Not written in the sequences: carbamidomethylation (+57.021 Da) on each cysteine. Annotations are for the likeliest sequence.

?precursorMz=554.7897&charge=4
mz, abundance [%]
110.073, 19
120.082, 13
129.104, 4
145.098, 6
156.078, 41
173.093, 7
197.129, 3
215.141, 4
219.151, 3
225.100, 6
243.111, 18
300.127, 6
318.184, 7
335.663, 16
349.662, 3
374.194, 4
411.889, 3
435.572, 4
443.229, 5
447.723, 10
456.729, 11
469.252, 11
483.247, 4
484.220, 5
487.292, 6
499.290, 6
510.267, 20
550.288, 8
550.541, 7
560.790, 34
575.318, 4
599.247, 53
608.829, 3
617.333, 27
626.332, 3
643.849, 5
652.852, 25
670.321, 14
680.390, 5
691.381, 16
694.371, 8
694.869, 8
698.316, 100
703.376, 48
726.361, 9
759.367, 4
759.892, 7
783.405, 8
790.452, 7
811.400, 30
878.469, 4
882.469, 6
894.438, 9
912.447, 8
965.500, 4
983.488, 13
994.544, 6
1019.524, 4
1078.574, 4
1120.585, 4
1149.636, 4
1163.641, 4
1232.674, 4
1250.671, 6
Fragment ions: immonium H at 110.07 | int(TA-CO) at 145.10 | y1 at 156.08 | int(TA) at 173.09 | int(IT-H2O) at 197.13 | int(IT) at 215.14 | y2-H2O at 225.10 | y2 at 243.11 | b5^2+ at 300.13 | b6^2+ at 349.66 | y9^3+ at 374.19 | y10^3+ at 411.89 | y11^3+ at 435.57 | y4 at 443.23 | b8-H2O^2+ at 447.72 | b8^2+ at 456.73 | y12^3+ at 469.25 | b9-H2O^2+ at 483.25 | b4 at 484.22 | y8^2+ at 510.27 | precursor-H2O^4+ at 550.29 | precursor-H2O^4+ M+1 at 550.54 | y9^2+ at 560.79 | b5 at 599.25 | y10^2+ at 617.33 | y11-H2O^2+ at 643.85 | y11^2+ at 652.85 | a6 at 670.32 | y12-H2O^2+ at 694.37 | y12-NH3^2+ at 694.87 | b6 at 698.32 | y12^2+ at 703.38 | y6 at 726.36 | a7 at 783.41 | b7 at 811.40 | y7 at 882.47 | b8-H2O at 894.44 | b8 at 912.45 | b9 at 983.49 | y8 at 1019.52
Assignment: [Gln->pyro-Glu]-QTDRDVITALTHRPWSLSH (0.99)
Mods: cyclisation to pyroglutamate on the N-terminus; Monoisotopic mass: 2215.1134 Da; Mass error: +7.3 ppm; Explained intensity: 81%; Bond coverage: 13 of 18; From protein: Glycerophosphodiester phosphodiesterase 1 (GDE1, Q9NZC3); Species: Homo sapiens; Observed mass: 2215.130 Da; Order not fixed by the main ion series: Q1-R4, P14-W15, S16-L17

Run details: Source species: Homo sapiens. The method of fragmentation was HCD.